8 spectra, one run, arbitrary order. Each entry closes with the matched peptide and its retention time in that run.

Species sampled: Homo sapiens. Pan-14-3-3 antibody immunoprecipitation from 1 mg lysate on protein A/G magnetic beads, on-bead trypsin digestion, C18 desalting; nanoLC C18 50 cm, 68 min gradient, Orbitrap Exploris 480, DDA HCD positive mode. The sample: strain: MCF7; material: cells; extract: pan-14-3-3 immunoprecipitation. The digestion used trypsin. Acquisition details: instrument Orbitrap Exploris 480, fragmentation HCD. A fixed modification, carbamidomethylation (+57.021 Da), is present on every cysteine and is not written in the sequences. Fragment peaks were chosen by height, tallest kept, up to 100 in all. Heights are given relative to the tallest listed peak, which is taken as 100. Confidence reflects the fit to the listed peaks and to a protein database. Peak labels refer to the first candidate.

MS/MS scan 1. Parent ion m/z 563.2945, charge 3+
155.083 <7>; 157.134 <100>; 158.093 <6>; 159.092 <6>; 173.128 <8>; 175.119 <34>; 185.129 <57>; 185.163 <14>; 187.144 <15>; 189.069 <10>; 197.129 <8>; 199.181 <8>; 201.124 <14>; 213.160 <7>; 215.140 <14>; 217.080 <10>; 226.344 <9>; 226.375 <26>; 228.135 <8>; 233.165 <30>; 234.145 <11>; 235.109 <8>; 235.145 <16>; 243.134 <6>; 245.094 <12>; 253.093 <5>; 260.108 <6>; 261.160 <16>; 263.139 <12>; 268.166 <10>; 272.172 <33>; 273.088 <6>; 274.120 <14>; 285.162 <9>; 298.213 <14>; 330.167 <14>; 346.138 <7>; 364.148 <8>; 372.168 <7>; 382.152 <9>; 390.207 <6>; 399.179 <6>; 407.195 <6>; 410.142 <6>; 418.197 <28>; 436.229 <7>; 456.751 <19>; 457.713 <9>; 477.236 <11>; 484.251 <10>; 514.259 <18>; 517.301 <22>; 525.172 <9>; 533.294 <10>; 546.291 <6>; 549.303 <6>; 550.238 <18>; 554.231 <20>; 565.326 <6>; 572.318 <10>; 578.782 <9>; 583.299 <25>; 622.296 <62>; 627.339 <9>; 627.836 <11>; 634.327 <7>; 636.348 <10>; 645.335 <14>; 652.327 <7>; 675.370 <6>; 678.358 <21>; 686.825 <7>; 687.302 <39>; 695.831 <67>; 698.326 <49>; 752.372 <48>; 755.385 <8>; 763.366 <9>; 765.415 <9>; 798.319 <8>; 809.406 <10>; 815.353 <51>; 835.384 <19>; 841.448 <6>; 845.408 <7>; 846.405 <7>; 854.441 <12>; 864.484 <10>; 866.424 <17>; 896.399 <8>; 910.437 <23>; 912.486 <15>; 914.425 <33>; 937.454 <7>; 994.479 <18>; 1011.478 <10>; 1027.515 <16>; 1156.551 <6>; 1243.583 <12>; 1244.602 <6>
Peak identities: 175.12 [y1+], 390.21 [y3+], 550.24 [y4+], 687.30 [y5+], 815.35 [y6+], 914.43 [y7+], 457.71 [y7++], 1027.52 [y8+], 514.26 [y8++], 1156.55 [y9+], 578.78 [y9++], 1243.58 [y10+], 622.30 [y10++], 695.83 [y11++], 752.37 [y12++], 185.13 [b2+], 298.21 [b3+], 158.09 [y1-NH3+], 399.18 [y6-H2O++], 686.83 [y11-H2O++], 157.13 [a2+], 185.16 [int. LV-CO], 213.16 [int. LV], 215.14 [int. EL-CO], 228.14 [int. VQ], 233.17 [int. LF-CO], 235.11 [int. FS], 243.13 [int. EL], 261.16 [int. LF], 330.17 [int. SEL], 346.14 [int. FSE-H2O], 364.15 [int. FSE], 477.24 [int. LFSE]
Best candidate: ALLFSELVQHCQSR
Reliability: 0.99
Alternatives: n/a
RT (min): 54.0

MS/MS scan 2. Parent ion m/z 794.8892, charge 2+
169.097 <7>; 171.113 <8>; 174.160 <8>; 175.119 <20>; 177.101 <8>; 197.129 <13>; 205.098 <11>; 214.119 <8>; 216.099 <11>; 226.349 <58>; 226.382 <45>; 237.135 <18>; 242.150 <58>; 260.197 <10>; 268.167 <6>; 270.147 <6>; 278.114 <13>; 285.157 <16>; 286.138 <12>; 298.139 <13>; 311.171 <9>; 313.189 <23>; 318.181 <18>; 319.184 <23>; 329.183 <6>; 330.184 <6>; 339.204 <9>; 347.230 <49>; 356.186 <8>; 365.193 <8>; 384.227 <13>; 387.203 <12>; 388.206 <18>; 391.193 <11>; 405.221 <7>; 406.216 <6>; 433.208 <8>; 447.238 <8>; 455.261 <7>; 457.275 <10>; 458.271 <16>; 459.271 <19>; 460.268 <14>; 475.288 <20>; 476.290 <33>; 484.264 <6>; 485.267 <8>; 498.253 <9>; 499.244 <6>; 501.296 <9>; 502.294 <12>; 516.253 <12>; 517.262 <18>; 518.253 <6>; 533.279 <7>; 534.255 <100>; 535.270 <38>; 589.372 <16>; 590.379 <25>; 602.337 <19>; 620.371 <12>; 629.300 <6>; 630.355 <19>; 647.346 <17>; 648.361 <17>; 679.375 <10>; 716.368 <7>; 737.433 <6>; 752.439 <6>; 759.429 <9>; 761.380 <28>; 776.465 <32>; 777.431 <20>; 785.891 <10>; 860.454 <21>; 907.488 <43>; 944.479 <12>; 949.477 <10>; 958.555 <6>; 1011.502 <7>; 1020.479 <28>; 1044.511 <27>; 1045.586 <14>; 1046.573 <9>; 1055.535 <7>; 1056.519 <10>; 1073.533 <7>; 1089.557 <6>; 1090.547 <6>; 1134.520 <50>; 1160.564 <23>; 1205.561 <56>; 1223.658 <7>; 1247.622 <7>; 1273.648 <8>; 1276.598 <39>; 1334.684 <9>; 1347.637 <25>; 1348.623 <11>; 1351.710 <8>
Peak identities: 175.12 [y1+], 534.26 [y4+], 761.38 [y6+], 860.45 [y7+], 1020.48 [y8+], 1134.52 [y9+], 1205.56 [y10+], 1276.60 [y11+], 1347.64 [y12+], 242.15 [b3+], 313.19 [b4+], 384.23 [b5+], 455.26 [b6+], 1055.54 [b11+], 785.89 [p-H2O++], 214.12 [int. AAA]
Best candidate: AAVAAANCVNIPMMR
Reliability: 0.99
Alternatives: n/a
RT (min): 52.2

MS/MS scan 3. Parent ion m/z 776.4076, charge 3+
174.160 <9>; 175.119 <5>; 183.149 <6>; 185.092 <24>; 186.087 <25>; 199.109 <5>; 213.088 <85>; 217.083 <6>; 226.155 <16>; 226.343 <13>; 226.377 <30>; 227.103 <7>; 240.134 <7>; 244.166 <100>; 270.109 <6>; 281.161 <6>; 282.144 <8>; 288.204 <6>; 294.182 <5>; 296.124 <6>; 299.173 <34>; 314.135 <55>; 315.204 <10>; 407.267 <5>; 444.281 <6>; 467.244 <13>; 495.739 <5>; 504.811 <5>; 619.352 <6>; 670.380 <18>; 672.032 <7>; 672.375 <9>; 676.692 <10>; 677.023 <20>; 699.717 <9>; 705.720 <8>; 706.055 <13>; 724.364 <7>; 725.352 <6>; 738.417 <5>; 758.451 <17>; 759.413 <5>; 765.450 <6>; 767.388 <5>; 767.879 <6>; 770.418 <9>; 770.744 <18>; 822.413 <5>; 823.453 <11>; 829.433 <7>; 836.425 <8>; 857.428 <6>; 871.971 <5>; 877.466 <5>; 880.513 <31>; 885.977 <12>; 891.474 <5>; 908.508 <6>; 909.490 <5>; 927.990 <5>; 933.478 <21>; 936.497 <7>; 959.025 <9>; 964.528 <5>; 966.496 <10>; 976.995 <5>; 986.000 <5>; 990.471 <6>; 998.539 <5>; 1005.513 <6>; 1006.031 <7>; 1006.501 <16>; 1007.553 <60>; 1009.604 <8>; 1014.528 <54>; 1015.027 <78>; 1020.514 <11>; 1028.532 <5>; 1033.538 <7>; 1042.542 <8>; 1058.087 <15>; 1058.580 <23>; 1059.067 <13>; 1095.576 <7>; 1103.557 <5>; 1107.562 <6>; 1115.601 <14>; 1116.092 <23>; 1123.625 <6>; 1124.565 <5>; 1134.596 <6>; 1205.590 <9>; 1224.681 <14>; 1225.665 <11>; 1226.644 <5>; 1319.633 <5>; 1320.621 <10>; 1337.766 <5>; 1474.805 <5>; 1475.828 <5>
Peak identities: 244.17 [y2+], 444.28 [y4+], 670.38 [y6+], 880.51 [y8+], 504.81 [y9++], 1123.63 [y10+], 1224.68 [y11+], 1337.77 [y12+], 1474.81 [y13+], 908.51 [y16++], 959.03 [y17++], 1007.55 [y18++], 1058.09 [y19++], 705.72 [y19+++], 1115.60 [y20++], 213.09 [b2+], 314.14 [b3+], 725.35 [b7+], 990.47 [b9+], 495.74 [b9++], 1103.56 [b10+], 1319.63 [b12+], 724.36 [b13++], 829.43 [b15++], 986.00 [b18++], 1042.54 [b19++], 226.16 [y2-H2O+], 765.45 [y7-H2O+], 998.54 [y18-H2O++], 296.12 [b3-H2O+], 933.48 [b17-H2O++], 977.00 [b18-H2O++], 1033.54 [b19-H2O++], 185.09 [a2+], 770.42 [p-H2O+++], 770.74 [p-NH3+++], 199.11 [int. TP], 217.08 [int. DT], 227.10 [int. PE], 706.06 [y19+++ isotope], 1058.58 [y19++ isotope]
Best candidate: PDTPTNVQHLTDKPLPESIPK
Reliability: 0.90
Alternatives: n/a
RT (min): 44.5

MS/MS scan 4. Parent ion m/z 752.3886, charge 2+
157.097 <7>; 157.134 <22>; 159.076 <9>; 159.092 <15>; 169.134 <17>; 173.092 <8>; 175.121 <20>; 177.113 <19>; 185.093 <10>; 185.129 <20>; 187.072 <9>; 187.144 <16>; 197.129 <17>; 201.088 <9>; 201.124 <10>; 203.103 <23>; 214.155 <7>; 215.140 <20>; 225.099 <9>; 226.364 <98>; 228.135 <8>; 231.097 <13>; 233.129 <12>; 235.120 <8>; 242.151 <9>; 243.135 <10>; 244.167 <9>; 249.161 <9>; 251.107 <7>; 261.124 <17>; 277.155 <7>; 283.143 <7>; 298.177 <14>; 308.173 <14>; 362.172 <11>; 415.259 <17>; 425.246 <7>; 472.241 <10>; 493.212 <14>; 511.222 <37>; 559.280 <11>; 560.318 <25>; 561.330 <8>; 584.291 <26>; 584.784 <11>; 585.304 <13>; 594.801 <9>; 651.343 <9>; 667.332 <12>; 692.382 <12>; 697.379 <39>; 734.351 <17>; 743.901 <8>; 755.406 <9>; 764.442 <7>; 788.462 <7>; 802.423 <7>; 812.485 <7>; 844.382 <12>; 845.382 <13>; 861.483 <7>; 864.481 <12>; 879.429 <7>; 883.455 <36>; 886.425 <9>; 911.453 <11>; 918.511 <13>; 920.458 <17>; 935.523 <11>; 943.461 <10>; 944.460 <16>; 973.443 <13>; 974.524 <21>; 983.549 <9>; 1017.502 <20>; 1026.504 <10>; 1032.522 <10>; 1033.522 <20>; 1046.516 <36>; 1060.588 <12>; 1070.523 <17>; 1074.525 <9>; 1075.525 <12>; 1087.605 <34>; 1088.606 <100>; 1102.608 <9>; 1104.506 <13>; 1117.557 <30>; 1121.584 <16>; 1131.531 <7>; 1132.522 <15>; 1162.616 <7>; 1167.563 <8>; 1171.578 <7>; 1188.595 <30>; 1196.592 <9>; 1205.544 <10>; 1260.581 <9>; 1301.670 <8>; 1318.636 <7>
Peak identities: 175.12 [y1+], 560.32 [y5+], 697.38 [y6+], 883.46 [y7+], 1046.52 [y8+], 1117.56 [y9+], 559.28 [y9++], 1188.60 [y10+], 594.80 [y10++], 1301.67 [y11+], 651.34 [y11++], 203.10 [b2+], 944.46 [b8+], 1171.58 [y10-NH3+], 185.09 [b2-H2O+], 298.18 [b3-H2O+], 159.09 [imm(W)]
Best candidate: TTIAAYWHGTQVR
Reliability: 0.99
Alternatives: n/a
RT (min): 50.5

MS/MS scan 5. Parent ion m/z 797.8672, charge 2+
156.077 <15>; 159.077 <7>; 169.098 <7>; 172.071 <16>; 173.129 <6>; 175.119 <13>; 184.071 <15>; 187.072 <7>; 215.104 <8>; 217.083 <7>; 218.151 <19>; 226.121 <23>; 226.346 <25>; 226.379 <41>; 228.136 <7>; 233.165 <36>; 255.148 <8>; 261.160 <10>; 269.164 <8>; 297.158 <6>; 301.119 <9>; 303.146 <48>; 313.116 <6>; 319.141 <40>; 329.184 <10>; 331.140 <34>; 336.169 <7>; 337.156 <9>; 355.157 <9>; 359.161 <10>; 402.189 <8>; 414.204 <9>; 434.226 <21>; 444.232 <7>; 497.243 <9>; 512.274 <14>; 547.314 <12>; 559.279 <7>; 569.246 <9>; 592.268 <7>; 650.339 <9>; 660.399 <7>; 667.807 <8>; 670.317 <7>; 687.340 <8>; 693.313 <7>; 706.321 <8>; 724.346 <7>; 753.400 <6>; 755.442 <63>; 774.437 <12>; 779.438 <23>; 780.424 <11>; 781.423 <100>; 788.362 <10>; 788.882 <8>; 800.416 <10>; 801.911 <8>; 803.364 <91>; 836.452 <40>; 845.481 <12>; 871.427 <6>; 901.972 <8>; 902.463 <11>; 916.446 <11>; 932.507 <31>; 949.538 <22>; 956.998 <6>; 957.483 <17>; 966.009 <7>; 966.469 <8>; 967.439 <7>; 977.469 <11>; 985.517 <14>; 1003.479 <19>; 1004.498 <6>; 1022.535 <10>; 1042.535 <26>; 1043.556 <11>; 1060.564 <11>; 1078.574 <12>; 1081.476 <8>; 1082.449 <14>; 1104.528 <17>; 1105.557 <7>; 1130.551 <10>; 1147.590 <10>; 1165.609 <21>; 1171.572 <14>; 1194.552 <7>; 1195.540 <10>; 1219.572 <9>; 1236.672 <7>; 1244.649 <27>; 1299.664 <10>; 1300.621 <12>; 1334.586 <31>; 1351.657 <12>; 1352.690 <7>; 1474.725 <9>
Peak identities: 175.12 [y1+], 569.25 [y4+], 706.32 [y5+], 803.36 [y6+], 402.19 [y6++], 916.45 [y7+], 1003.48 [y8+], 1104.53 [y9+], 1219.57 [y10+], 1334.59 [y11+], 667.81 [y11++], 724.35 [y12++], 261.16 [b2+], 592.27 [b5+], 359.16 [b3-NH3+], 871.43 [b8-H2O+], 233.17 [a2+]
Best candidate: FLN(deam)DTSLPHSCFR
Reliability: 0.99
Alternatives: n/a
RT (min): 46.6

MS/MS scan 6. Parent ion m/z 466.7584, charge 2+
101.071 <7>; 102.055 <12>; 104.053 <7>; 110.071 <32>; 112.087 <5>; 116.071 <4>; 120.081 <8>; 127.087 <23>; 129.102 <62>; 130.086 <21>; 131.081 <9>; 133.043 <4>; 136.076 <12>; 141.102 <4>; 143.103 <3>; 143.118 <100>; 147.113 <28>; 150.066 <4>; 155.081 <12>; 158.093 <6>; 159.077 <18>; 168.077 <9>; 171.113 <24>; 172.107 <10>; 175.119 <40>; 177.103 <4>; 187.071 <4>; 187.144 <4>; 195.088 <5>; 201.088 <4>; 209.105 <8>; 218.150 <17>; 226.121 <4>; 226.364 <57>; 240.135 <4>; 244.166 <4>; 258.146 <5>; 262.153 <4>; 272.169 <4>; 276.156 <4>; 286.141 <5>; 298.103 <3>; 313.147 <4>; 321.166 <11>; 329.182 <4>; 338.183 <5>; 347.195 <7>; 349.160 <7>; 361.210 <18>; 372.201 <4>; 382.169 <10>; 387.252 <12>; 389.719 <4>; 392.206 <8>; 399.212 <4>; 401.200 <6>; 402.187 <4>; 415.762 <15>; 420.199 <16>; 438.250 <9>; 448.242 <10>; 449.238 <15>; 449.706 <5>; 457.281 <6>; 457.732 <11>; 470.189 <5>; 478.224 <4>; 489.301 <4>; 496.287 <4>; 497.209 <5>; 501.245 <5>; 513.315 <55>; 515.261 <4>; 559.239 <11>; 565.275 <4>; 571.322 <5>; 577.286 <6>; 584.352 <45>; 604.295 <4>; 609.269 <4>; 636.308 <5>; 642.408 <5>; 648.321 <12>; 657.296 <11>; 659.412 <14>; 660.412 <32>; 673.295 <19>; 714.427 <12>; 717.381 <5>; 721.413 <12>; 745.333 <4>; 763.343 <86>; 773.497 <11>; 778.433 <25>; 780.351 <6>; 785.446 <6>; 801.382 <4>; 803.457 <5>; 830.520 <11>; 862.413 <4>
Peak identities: 175.12 [y1+], 513.32 [y4+], 584.35 [y5+], 721.41 [y6+], 361.21 [y6++], 778.43 [y7+], 389.72 [y7++], 438.25 [y8++], 155.08 [b2+], 349.16 [b4+], 420.20 [b5+], 158.09 [y1-NH3+], 496.29 [y4-NH3+], 402.19 [b5-H2O+], 127.09 [a2+], 321.17 [a4+], 392.21 [a5+], 101.07 [imm(Q)], 110.07 [imm(H)], 112.09 [imm(R-NH3)]
Best candidate: GPGHAPLQR
Reliability: 0.99
Alternatives: n/a
RT (min): 14.3

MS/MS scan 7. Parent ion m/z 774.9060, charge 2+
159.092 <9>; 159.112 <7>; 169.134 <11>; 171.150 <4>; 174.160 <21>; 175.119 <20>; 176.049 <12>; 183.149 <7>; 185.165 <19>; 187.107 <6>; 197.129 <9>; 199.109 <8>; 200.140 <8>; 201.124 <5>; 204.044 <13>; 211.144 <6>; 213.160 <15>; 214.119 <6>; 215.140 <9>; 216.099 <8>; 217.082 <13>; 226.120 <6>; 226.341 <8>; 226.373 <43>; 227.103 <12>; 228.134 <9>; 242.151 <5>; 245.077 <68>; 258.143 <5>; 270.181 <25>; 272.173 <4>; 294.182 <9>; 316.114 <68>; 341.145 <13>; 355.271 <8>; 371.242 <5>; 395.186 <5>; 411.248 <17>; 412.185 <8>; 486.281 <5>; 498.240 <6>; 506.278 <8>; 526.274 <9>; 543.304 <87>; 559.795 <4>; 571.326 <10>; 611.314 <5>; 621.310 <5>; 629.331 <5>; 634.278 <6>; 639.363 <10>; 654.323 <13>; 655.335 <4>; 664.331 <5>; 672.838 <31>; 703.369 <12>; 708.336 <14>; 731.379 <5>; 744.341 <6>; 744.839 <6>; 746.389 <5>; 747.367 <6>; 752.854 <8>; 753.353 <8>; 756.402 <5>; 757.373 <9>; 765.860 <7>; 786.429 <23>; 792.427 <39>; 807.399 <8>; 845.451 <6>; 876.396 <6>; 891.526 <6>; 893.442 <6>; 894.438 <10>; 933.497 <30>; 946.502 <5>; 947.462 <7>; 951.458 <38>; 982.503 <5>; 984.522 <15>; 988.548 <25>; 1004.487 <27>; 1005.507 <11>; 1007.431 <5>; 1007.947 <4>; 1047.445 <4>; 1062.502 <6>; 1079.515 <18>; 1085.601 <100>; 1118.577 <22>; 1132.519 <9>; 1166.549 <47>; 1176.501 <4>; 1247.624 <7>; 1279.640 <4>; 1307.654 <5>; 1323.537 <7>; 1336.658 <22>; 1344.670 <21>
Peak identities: 175.12 [y1+], 506.28 [y4+], 621.31 [y5+], 708.34 [y6+], 807.40 [y7+], 894.44 [y8+], 951.46 [y9+], 1079.52 [y10+], 1166.55 [y11+], 1279.64 [y12+], 1336.66 [y13+], 213.16 [b2+], 270.18 [b3+], 1062.50 [y10-NH3+], 185.17 [a2+]
Best candidate: VLGLSQGSVSDMLSR
Reliability: 0.99
Alternatives: n/a
RT (min): 62.6

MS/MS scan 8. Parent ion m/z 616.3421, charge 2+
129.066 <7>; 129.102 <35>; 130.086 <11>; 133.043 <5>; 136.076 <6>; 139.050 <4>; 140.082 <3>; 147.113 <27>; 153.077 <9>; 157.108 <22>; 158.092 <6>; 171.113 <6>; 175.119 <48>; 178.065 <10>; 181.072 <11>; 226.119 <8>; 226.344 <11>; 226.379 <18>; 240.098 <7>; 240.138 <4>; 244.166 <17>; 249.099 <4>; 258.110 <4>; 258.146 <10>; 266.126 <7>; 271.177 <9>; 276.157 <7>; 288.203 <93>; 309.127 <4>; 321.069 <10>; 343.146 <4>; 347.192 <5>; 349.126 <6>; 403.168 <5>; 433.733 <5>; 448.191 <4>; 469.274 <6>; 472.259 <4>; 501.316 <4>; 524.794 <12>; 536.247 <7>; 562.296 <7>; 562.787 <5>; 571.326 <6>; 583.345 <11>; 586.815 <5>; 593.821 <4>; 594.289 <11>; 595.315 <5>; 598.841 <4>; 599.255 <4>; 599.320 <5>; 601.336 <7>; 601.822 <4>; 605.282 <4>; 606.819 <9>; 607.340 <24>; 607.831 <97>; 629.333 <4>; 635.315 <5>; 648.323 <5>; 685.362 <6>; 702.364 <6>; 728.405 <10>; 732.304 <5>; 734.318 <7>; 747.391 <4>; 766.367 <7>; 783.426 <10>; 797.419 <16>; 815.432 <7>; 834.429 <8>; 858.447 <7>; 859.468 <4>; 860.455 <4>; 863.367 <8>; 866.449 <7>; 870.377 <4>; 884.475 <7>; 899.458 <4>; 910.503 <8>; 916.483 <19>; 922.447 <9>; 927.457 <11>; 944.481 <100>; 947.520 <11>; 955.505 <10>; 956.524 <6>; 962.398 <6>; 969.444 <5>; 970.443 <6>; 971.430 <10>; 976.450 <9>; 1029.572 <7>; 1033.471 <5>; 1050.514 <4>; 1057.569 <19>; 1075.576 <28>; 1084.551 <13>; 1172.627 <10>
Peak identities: 175.12 [y1+], 288.20 [y2+], 747.39 [y7+], 834.43 [y8+], 947.52 [y9+], 1075.58 [y10+], 629.33 [b6+], 728.41 [b7+], 815.43 [b8+], 944.48 [b9+], 1057.57 [b10+], 157.11 [y1-H2O+], 158.09 [y1-NH3+], 271.18 [y2-NH3+], 797.42 [b8-H2O+], 927.46 [b9-NH3+], 916.48 [a9+], 1029.57 [a10+], 607.34 [p-H2O++], 607.83 [p-NH3++]
Best candidate: RQLSSGVSEIR
Reliability: 0.99
Alternatives: n/a
RT (min): 16.2